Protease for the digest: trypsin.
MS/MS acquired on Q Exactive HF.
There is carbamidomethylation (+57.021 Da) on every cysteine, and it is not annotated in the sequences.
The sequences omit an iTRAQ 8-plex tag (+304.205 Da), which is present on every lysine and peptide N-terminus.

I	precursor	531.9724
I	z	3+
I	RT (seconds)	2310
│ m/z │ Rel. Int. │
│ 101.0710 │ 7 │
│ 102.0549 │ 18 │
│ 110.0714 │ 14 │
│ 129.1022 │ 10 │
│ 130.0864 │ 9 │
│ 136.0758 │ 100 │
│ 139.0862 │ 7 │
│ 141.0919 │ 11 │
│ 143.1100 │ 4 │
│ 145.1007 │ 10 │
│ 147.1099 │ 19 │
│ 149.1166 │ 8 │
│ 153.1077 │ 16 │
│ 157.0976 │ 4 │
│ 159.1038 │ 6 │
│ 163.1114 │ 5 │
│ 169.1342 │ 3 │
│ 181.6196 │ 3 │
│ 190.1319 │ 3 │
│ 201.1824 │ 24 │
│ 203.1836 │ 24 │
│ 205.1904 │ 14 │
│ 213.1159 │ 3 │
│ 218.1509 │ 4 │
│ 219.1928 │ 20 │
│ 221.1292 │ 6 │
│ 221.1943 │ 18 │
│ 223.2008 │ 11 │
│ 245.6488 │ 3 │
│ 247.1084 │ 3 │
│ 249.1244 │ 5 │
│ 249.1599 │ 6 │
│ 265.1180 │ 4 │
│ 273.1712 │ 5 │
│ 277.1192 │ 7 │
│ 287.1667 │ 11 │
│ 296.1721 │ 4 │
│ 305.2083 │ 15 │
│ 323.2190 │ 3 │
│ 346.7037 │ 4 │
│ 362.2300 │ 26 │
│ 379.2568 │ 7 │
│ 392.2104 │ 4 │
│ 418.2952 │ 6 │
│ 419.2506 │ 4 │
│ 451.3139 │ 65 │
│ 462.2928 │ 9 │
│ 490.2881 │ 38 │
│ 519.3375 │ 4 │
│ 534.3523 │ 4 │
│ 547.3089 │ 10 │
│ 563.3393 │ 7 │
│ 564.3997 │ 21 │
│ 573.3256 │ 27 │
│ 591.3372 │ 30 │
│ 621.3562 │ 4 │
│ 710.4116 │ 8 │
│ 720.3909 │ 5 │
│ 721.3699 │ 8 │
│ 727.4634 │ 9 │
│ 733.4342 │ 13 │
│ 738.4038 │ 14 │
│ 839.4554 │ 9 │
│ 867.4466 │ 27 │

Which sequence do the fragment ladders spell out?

Precursor m/z 531.9724, charge 3+, neutral mass 1592.895 Da.

Start at 19.018 (water plus a proton) and follow the y series from the C-terminus:
y1 451.3139: +432.2961 = K(+304.21)
y2 564.3997: +113.0858 = L/I
y3 727.4634: +163.0637 = Y
Going from the last y ion to the whole peptide (MH+): 866.44 = a gap that this step does not resolve

Beginning at a proton (1.007), read the b ions from the N-terminus:
b1 362.2300: +361.2227 = G with the terminal +304.21
b2 490.2881: +128.0581 = Q
b3 591.3372: +101.0491 = T
b4 738.4038: +147.0666 = F
b5 867.4466: +129.0428 = E
Gap from the last b ion to MH+ - H2O: 708.45 = a gap that this step does not resolve

The peptide in the match is GQTFEYLK, at 1592.902 Da by calculation. These steps cannot tell L from I.

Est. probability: 99%
What each peak is: 451.31 -> y1+, 564.40 -> y2+, 727.46 -> y3+, 362.23 -> b1+, 490.29 -> b2+, 591.34 -> b3+, 738.40 -> b4+, 867.45 -> b5+, 573.33 -> b3-H2O+, 720.39 -> b4-H2O+, 721.37 -> b4-NH3+, 462.29 -> a2+, 563.34 -> a3+, 710.41 -> a4+, 839.46 -> a5+, 277.12 -> int. FE, 101.07 -> imm Q, 102.05 -> imm E, 136.08 -> imm Y, 305.21 -> whole tag